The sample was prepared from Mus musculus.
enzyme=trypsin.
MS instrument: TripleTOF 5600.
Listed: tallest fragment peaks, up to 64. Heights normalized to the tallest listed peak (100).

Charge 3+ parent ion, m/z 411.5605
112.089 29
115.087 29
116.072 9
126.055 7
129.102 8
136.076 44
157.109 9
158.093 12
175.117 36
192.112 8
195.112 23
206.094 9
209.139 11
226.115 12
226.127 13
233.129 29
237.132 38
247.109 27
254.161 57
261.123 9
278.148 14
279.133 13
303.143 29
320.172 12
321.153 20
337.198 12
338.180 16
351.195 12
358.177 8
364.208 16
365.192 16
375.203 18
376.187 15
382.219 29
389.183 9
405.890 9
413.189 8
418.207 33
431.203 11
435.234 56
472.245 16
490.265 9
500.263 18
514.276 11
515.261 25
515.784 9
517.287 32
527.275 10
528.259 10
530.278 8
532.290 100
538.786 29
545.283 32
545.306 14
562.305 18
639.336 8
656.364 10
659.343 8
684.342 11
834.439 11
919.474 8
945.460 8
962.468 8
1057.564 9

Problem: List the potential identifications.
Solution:
- RPQYRPPYR	confident

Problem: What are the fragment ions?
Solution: 136.08 immonium Y, 157.11 y1-18, 158.09 y1-17, 175.12 y1, 195.11 internal-PP, 233.13 internal-PY-28, 237.13 b2-17, 254.16 b2, 261.12 internal-PY, 320.17 y2-18, 321.15 y2-17, 338.18 y2, 351.20 b5(2+), 358.18 internal-PPY, 364.21 b3-18, 365.19 b3-17, 382.22 b3, 389.18 internal-PQY, 405.89 prec-17(3+), 418.21 y3-17, 435.23 y3, 490.27 y7(2+), 514.28 y4-18, 515.26 y4-17, 517.29 a4, 527.28 b4-18, 528.26 b4-17, 530.28 y8-17(2+), 532.29 y4, 538.79 y8(2+), 545.28 b4